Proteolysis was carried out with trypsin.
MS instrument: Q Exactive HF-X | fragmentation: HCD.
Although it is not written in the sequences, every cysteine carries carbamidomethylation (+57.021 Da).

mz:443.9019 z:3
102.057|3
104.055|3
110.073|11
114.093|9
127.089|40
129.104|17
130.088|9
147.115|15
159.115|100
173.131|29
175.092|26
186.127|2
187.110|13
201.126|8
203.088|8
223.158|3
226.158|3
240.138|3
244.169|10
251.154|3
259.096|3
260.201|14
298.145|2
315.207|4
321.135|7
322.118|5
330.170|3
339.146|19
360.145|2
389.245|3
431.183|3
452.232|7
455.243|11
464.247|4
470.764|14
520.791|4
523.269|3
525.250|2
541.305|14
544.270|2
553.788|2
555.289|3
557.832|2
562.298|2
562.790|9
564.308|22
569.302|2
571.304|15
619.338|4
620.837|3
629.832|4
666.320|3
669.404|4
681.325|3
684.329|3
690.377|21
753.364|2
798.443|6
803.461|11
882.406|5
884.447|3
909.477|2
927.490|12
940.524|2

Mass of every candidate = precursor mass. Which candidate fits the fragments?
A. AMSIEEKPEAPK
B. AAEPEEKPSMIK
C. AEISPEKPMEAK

Answer: A (AMSIEEKPEAPK).

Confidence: 0.99
Matched peaks: imm. E 102.057, imm. M 104.055, y1-H2O+ 129.104, y1-NH3+ 130.088, y1+ 147.115, a2+ 175.092, b2+ 203.088, y2-H2O+ 226.158, y2+ 244.169, internal PEA 298.145, y3+ 315.207, internal SIE 330.170, y8-H2O++ 455.243, y8++ 464.247, y9++ 520.791, y5+ 541.305, y10++ 564.308, y11++ 629.832, y6+ 669.404, y7+ 798.443, y8-H2O+ 909.477, y8+ 927.490
Looks chimeric with: SVSNHIATEEIK, 3+, precursor 443.24. Ions: b2+ 187.110, y2+ 260.201, y3+ 389.245, b5+ 525.250, y5+ 619.338, y6+ 690.377, y7+ 803.461, y8+ 940.524